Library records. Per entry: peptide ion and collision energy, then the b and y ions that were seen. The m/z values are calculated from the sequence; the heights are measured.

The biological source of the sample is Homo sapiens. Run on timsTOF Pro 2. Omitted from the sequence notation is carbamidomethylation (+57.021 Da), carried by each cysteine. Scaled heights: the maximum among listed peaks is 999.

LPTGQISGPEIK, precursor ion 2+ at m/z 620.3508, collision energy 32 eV
m/z: 260.20; RelativeIntensity: 135; ann: y2
m/z: 486.29; RelativeIntensity: 904; ann: y4
m/z: 497.27; RelativeIntensity: 391; ann: b5
m/z: 543.31; RelativeIntensity: 999; ann: y5
m/z: 610.36; RelativeIntensity: 391; ann: b6
m/z: 630.35; RelativeIntensity: 621; ann: y6
m/z: 743.43; RelativeIntensity: 459; ann: y7
m/z: 928.51; RelativeIntensity: 918; ann: y9
m/z: 980.50; RelativeIntensity: 135; ann: b10
m/z: 1029.56; RelativeIntensity: 364; ann: y10
m/z: 1093.59; RelativeIntensity: 378; ann: b11
m/z: 1126.61; RelativeIntensity: 594; ann: y11

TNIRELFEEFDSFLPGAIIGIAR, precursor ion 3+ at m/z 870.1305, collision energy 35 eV
m/z: 416.26; RelativeIntensity: 360; ann: y4
m/z: 434.27; RelativeIntensity: 999; ann: y9++
m/z: 490.82; RelativeIntensity: 426; ann: y10++
m/z: 529.35; RelativeIntensity: 475; ann: y5
m/z: 642.43; RelativeIntensity: 213; ann: y6
m/z: 741.35; RelativeIntensity: 123; ann: b12++
m/z: 770.49; RelativeIntensity: 450; ann: y8
m/z: 867.54; RelativeIntensity: 221; ann: y9
m/z: 871.43; RelativeIntensity: 197; ann: b14++
m/z: 874.48; RelativeIntensity: 459; ann: b7
m/z: 980.63; RelativeIntensity: 205; ann: y10
m/z: 1003.52; RelativeIntensity: 352; ann: b8
m/z: 1097.06; RelativeIntensity: 237; ann: b19++
m/z: 1127.69; RelativeIntensity: 434; ann: y11
m/z: 1132.56; RelativeIntensity: 180; ann: b9

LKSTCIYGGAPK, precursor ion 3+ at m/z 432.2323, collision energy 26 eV
m/z: 244.17; RelativeIntensity: 302; ann: y2
m/z: 315.20; RelativeIntensity: 264; ann: y3
m/z: 372.22; RelativeIntensity: 452; ann: y4
m/z: 429.25; RelativeIntensity: 961; ann: y5
m/z: 430.27; RelativeIntensity: 999; ann: b4
m/z: 590.30; RelativeIntensity: 207; ann: b5
m/z: 592.31; RelativeIntensity: 641; ann: y6
m/z: 705.39; RelativeIntensity: 415; ann: y7

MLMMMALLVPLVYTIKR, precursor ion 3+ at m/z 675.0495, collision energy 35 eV
m/z: 245.13; RelativeIntensity: 679; ann: b2
m/z: 303.21; RelativeIntensity: 450; ann: y2
m/z: 376.17; RelativeIntensity: 672; ann: b3
m/z: 446.78; RelativeIntensity: 90; ann: y7++
m/z: 495.31; RelativeIntensity: 295; ann: y8++
m/z: 517.35; RelativeIntensity: 172; ann: y4
m/z: 544.84; RelativeIntensity: 270; ann: y9++
m/z: 638.25; RelativeIntensity: 172; ann: b5
m/z: 680.41; RelativeIntensity: 459; ann: y5
m/z: 709.29; RelativeIntensity: 229; ann: b6
m/z: 779.48; RelativeIntensity: 90; ann: y6
m/z: 892.56; RelativeIntensity: 393; ann: y7
m/z: 989.61; RelativeIntensity: 999; ann: y8
m/z: 1088.68; RelativeIntensity: 352; ann: y9
m/z: 1201.77; RelativeIntensity: 360; ann: y10
m/z: 1385.89; RelativeIntensity: 197; ann: y12

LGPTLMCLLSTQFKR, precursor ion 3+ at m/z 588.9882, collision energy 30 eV
m/z: 340.20; RelativeIntensity: 753; ann: y5++
m/z: 369.21; RelativeIntensity: 645; ann: b4
m/z: 450.28; RelativeIntensity: 169; ann: y3
m/z: 482.30; RelativeIntensity: 384; ann: b5
m/z: 576.81; RelativeIntensity: 492; ann: y9++
m/z: 578.34; RelativeIntensity: 907; ann: y4
m/z: 613.34; RelativeIntensity: 200; ann: b6
m/z: 642.33; RelativeIntensity: 492; ann: y10++
m/z: 679.39; RelativeIntensity: 753; ann: y5
m/z: 698.88; RelativeIntensity: 230; ann: y11++
m/z: 749.40; RelativeIntensity: 538; ann: y12++
m/z: 766.42; RelativeIntensity: 999; ann: y6
m/z: 773.37; RelativeIntensity: 184; ann: b7
m/z: 797.93; RelativeIntensity: 938; ann: y13++
m/z: 826.44; RelativeIntensity: 384; ann: y14++
m/z: 879.50; RelativeIntensity: 338; ann: y7
m/z: 992.59; RelativeIntensity: 476; ann: y8
m/z: 1152.62; RelativeIntensity: 369; ann: y9
m/z: 1283.66; RelativeIntensity: 369; ann: y10
m/z: 1497.79; RelativeIntensity: 430; ann: y12

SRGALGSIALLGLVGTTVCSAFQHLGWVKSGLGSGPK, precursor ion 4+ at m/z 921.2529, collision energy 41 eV
m/z: 371.71; RelativeIntensity: 487; ann: b8++
m/z: 463.77; RelativeIntensity: 188; ann: b10++
m/z: 520.32; RelativeIntensity: 222; ann: b11++
m/z: 548.83; RelativeIntensity: 999; ann: b12++
m/z: 702.38; RelativeIntensity: 188; ann: y8
m/z: 813.46; RelativeIntensity: 393; ann: b9
m/z: 926.54; RelativeIntensity: 85; ann: b10
m/z: 1008.51; RelativeIntensity: 376; ann: y19++
m/z: 1039.63; RelativeIntensity: 85; ann: b11
m/z: 1096.65; RelativeIntensity: 111; ann: b12
m/z: 1130.61; RelativeIntensity: 188; ann: b23++
m/z: 1187.60; RelativeIntensity: 384; ann: y23++
m/z: 1199.14; RelativeIntensity: 94; ann: b24++
m/z: 1237.14; RelativeIntensity: 196; ann: y24++
m/z: 1308.80; RelativeIntensity: 230; ann: b14